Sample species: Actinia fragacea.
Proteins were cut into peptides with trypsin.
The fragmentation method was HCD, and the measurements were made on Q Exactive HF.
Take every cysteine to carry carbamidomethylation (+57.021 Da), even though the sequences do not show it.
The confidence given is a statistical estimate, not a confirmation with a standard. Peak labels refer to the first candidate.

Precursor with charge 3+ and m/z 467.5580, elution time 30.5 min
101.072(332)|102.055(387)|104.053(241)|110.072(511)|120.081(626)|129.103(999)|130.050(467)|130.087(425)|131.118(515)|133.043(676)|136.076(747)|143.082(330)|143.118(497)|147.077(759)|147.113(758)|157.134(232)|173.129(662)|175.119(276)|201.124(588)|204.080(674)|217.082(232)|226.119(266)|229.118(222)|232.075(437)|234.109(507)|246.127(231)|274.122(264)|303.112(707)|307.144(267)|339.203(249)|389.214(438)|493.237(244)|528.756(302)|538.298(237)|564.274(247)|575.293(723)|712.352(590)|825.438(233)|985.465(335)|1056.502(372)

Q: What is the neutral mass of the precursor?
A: M = (m/z − 1.00728) × 3 = 1399.652 Da.

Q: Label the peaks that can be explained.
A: 110.072 [imm H] | 129.103 [y_1-H2O] | 130.087 [y_1-NH3] | 133.043 [imm C(cam)] | 147.113 [y_1] | 201.124 [y_2-NH3] | 246.127 [a_2] | 274.122 [b_2] | 303.112 [internal CAA] | 389.214 [y_4] | 493.237 [y_8^2] | 528.756 [y_9^2] | 564.274 [y_10^2] | 575.293 [y_5] | 712.352 [y_6] | 825.438 [y_7] | 985.465 [y_8] | 1056.502 [y_9]

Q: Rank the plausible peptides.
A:
1. ICAACLHWGNAK (99%)